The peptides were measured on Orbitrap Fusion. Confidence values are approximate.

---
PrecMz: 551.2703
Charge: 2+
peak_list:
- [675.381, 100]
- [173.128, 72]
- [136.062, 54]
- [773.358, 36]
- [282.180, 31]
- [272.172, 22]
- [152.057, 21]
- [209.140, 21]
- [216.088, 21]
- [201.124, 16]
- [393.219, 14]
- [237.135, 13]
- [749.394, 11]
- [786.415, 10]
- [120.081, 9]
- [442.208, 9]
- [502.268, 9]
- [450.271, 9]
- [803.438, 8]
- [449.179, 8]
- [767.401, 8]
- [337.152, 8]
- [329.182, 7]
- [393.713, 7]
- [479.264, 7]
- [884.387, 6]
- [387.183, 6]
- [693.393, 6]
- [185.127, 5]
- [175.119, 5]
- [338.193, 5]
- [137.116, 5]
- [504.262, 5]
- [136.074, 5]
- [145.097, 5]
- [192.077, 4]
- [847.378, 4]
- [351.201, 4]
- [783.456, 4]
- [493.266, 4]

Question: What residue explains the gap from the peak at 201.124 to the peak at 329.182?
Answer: Difference 128.058, in line with glutamine (Q) (residue mass 128.059).

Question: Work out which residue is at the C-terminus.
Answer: Residue: arginine (R).

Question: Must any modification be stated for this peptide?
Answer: Yes, it has phosphorylation on S7 and a heavy SILAC label on R9.

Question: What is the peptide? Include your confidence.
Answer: SIQPQVS(ph)PR(+10) (confidence 99%)

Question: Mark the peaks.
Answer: y6-H3PO4 (675.381) | a2 (173.128) | y6 (773.358) | y2 (282.180) | b2 (201.124) | y7-H2O++ (442.208) | y4-H3PO4 (450.271) | y7-H3PO4 (803.438) | y3 (449.179) | b3 (329.182) | y7-NH3 (884.387) | y6++ (387.183) | y1 (185.127) | y6-H3PO4++ (338.193) | y3-H3PO4 (351.201)